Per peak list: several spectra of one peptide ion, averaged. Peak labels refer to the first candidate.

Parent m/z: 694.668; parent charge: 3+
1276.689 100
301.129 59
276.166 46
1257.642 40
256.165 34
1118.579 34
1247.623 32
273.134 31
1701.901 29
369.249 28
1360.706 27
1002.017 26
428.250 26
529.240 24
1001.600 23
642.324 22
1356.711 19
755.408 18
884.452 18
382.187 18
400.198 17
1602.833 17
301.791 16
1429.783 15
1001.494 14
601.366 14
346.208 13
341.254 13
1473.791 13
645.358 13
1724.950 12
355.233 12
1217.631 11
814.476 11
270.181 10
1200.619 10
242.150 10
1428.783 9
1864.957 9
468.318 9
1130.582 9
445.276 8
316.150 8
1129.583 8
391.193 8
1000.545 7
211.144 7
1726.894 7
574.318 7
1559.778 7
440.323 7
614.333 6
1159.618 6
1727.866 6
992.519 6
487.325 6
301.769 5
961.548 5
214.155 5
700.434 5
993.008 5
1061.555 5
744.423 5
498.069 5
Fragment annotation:
276.166 → y2 +TR
391.193 → y3 +D
301.129 → b2 +HY
400.198 → b3 +V
529.240 → b4 +E
642.324 → b5 +L
755.408 → b6 +L
884.452 → b7 +E
382.187 → b3-H2O
273.134 → a2
614.333 → a5
355.233 → internal QLL
ID: HYVELLEGTNT[+79.9663]QLLDTR
Confidence: 75%
Close rivals: HYVELLEGT[+79.9663]NTQLLDTR [20%]
The peaks do not settle the modification site.
Protein match: Nicotinate-nucleotide pyrophosphorylase [carboxylating] (nadC, P30011)

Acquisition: Sample species: Escherichia coli. Fragmentation was done with HCD.